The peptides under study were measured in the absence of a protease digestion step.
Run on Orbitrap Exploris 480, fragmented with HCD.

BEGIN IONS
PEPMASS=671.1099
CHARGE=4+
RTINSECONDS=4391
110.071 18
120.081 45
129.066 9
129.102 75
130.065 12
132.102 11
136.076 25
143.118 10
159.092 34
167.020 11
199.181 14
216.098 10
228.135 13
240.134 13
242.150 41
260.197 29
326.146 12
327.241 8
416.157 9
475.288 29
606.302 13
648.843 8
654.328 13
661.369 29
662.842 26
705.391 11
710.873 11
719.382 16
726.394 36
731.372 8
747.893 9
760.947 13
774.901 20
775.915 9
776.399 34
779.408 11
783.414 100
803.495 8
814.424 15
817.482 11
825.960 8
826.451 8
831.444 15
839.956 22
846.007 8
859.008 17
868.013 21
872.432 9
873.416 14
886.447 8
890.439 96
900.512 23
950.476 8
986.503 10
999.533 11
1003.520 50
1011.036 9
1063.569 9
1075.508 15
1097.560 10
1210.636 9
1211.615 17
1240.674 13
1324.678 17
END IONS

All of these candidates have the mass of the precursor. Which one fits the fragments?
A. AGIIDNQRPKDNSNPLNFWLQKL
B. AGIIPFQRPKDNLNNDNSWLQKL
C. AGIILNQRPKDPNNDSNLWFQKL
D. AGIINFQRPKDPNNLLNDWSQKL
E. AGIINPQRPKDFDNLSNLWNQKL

AGIINFQRPKDPNNLLNDWSQKL, listed as D. Matches among the b and y ions: 6 for A, 8 for B, 7 for C, 16 for D and 6 for E.

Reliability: 0.99
Annotated peaks: 783.414 (b14++), 890.439 (y7), 1003.520 (y8), 120.081 (Imm-F), 242.150 (b3), 726.394 (b13++), 159.092 (Imm-W), 776.399 (y6), 661.369 (y5), 475.288 (y4), 260.197 (y2), 900.512 (b8), 839.956 (b15++), 774.901 (b14-NH3++), 1211.615 (b21++), 831.444 (b15-NH3++), 873.416 (y7-NH3), 228.135 (internal IN), 1240.674 (b11), 326.146 (internal PNN), 132.102 (y1), 216.098 (internal SQ), 986.503 (y8-NH3), 416.157 (internal NDW), 129.066 (b2), 872.432 (y7-H2O), 1011.036 (b18++)